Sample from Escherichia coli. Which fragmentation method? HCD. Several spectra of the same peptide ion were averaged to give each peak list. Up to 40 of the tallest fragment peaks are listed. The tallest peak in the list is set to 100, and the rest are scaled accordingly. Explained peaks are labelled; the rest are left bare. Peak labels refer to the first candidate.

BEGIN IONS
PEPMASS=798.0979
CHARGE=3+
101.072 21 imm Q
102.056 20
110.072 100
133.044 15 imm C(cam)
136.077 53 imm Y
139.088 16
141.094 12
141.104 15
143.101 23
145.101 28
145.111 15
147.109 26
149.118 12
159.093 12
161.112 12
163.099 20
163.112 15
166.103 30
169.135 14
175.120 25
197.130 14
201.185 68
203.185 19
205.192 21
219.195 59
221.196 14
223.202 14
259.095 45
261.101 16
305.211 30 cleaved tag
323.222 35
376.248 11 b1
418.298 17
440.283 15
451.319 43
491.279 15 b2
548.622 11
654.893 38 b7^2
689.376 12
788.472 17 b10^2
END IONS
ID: (+304.21)-ADGSLQK(+304.21)PVAYLTC(+57.02)NF
Chance of being right: 0.90
Formula: C93[13C]14H170N26[15N]2O31S
Calculated monoisotopic mass: 2391.2718 Da
Cleavages seen: 4 of 15
Organism: Escherichia coli